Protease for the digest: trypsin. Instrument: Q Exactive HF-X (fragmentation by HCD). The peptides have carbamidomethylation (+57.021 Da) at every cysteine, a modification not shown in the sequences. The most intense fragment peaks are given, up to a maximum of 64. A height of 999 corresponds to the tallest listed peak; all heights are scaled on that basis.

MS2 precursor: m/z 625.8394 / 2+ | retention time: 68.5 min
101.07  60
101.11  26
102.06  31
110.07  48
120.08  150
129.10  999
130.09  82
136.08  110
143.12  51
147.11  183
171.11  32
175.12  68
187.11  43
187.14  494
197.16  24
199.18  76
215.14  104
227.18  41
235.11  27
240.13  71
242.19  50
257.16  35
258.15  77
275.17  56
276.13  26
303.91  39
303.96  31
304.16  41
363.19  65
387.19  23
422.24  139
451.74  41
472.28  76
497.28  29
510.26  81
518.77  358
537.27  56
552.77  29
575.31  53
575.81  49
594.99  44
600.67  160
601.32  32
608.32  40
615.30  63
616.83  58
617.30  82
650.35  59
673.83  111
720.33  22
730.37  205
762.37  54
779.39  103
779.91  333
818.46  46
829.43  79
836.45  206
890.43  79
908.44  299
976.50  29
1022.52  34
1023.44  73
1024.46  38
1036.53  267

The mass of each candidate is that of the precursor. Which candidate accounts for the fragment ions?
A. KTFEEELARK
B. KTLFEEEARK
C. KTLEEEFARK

C. Compare the matched b and y ions: 1 for A, 2 for B and 7 for C.

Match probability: 98%
Peak labels: y1-H2O at 129.10, y7 at 908.44, b6 at 730.37, y1 at 147.11, Imm-F at 120.08, y6 at 779.39, y1-NH3 at 130.09, y7-H2O at 890.43, b4 at 472.28, y5 at 650.35, p-H2O++ at 616.83, y6-NH3 at 762.37, b5 at 601.32, Imm-E at 102.06, a1 at 101.11